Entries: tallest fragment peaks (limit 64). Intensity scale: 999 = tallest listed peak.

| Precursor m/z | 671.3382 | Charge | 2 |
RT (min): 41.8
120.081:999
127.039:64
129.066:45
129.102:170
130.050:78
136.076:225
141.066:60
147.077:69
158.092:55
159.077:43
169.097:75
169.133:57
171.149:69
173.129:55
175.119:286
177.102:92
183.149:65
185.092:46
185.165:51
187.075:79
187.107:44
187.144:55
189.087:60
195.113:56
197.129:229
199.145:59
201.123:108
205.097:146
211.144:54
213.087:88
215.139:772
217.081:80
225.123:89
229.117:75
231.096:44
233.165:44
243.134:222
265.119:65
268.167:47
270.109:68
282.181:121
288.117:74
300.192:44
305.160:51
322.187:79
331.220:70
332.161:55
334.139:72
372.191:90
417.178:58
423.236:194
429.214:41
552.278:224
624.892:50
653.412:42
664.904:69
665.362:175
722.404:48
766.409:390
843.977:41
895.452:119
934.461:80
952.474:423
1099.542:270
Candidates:
- ELFGETIETFR (confidence 0.99)
Modified residues: none
Molecular formula: C61H92N14O20
Theoretical neutral mass: 1340.6612 Da
Mass error: +0.5 ppm
Intensity explained: 65%
Bond coverage: 9 of 10
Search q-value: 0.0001
Peptide ends: one end was not made by the enzyme
Order taken from the database: E1-L2
Identified fragments: 120.081 imm F, 158.092 y1-NH3, 175.119 y1, 177.102 int(FG-CO), 205.097 int(FG), 213.087 int(ET-H2O), 215.139 a2, 225.123 b2-H2O, 231.096 int(ET), 243.134 b2, 270.109 int(GET-H2O), 288.117 int(GET), 305.160 y2-NH3, 322.187 y2, 334.139 int(FGE), 372.191 b3-H2O, 423.236 y3, 429.214 b4-H2O, 552.278 y4, 665.362 y5, 766.409 y6, 895.452 y7, 934.461 y8-H2O, 952.474 y8, 1099.542 y9

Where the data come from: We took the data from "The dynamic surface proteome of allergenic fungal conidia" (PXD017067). Sample conditions: organism: Alternaria alternata; material: resting conidia. Digestion protease: trypsin. The instrument used was Q Exactive.